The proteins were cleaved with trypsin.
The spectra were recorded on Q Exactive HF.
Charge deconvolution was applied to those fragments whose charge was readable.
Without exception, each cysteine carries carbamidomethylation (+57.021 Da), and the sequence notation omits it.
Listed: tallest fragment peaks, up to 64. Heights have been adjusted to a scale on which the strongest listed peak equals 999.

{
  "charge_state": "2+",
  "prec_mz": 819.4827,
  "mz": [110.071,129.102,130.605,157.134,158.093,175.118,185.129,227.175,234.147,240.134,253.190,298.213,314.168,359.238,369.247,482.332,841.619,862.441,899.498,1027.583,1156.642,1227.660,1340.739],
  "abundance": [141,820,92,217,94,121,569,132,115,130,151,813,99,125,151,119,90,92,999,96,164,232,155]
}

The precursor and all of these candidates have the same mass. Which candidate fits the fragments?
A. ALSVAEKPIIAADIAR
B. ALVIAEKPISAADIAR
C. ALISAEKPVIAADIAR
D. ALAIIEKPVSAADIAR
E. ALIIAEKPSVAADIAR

E.

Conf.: 99%
Ions assigned: 899.498: y9 | 298.213: b3 | 185.129: b2 | 1227.660: y12 | 157.134: a2 | 1156.642: y11 | 1340.739: y13 | 227.175: LI internal | 359.238: y3 | 175.118: y1 | 482.332: b5 | 314.168: IAE internal | 1027.583: y10 | 158.093: y1-NH3